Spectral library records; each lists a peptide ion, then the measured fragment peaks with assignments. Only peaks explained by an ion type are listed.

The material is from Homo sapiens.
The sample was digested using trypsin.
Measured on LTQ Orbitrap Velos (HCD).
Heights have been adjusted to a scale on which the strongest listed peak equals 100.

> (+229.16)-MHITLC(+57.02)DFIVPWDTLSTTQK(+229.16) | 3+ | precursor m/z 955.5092
-----
* 110.071 / 18 H immonium
* 120.081 / 35 F immonium
* 133.043 / 11 C(cam) immonium
* 159.092 / 11 W immonium
* 187.144 / 11 IT-CO internal
* 215.139 / 10 IT internal
* 230.170 / 86 cleaved tag
* 256.144 / 29 PW-CO internal
* 276.065 / 26 C(+57.02)D internal
* 284.139 / 22 PW internal
* 306.180 / 9 b(3)^2
* 333.216 / 7 a(1)
* 347.699 / 50 b(4)-H2O^2
* 356.704 / 40 b(4)^2
* 361.211 / 24 b(1)
* 376.276 / 43 y(1)
* 389.149 / 11 LC(+57.02)D internal
* 399.166 / 42 PWD internal
* 404.241 / 21 b(5)-H2O^2
* 413.246 / 14 b(5)^2
* 470.275 / 14 a(2)
* 490.197 / 10 TLC(+57.02)D internal
* 493.262 / 10 b(6)^2
* 498.270 / 92 b(2)
* 500.214 / 15 PWDT internal
* 504.334 / 22 y(2)
* 550.775 / 100 b(7)^2
* 583.359 / 15 a(3)
* 605.382 / 24 y(3)
* 611.354 / 56 b(3)
* 694.391 / 16 b(4)-H2O
* 706.429 / 23 y(4)
* 712.401 / 51 b(4)
* 793.461 / 42 y(5)
* 807.475 / 9 b(5)-H2O
* 825.484 / 25 b(5)
* 906.545 / 12 y(6)
* 1007.593 / 13 y(7)
* 1100.543 / 55 b(7)
* 1122.619 / 12 y(8)
* 1219.616 / 11 a(8)
* 1247.609 / 18 b(8)
* 1360.693 / 9 b(9)
* 1405.750 / 18 y(10)
-----
Chance of being right: 99%